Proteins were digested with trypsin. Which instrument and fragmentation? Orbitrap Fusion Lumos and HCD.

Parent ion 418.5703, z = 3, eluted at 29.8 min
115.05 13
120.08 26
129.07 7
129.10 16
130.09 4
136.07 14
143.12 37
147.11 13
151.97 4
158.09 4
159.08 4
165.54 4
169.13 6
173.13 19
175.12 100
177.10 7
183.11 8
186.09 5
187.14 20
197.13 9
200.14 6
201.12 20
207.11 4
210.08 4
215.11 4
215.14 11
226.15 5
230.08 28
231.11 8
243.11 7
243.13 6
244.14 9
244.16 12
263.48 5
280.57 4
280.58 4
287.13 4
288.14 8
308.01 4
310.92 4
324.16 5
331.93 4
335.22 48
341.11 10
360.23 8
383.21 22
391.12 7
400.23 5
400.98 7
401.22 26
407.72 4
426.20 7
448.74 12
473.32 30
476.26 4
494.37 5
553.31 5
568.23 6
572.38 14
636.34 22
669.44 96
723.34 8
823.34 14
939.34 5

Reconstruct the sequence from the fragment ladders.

A neutral mass of 1252.689 Da follows from the precursor at m/z 418.5703 with charge 3+.

The y series goes from the C-terminus, and its starting value is water plus a proton (19.018):
y1 175.12: +156.10 = R
y2 360.23: +185.11 = K(+57.02)
y3 473.32: +113.09 = L/I
y4 572.38: +99.06 = V
y5 669.44: +97.06 = P
From the last y ion to the intact peptide (MH+): 584.26 = an unassigned stretch

The b-ion series, read from the N-terminus, with a start of 1.007 (one proton):
b(n) 115.05: +114.04 = a mass that would fit N, or G + G
b(n) 243.11: +128.06 = Q

Across the two ladders, b 243.11 to the complement of y 669.44: 342.15 = an unassigned stretch

Putting the steps together: [114.04]Q[342.15]PVLK(+57.02)R. This is not a full sequence. L = Leu or Ile.

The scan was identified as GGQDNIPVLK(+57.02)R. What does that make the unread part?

- GG: calculated 114.043, observed 114.04
- DNI: calculated 342.154, observed 342.15
Its calculated mass is 1252.689 Da, and the precursor gives 1252.689.

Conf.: probable
Explained peaks:
ion	m/z
y1	175.12
y2	360.23
y3	473.32
y4	572.38
y5	669.44
y5++	335.22
b2	115.05
b3	243.11
y1-NH3	158.09
b4-NH3	341.11
b6-NH3	568.23
a3	215.11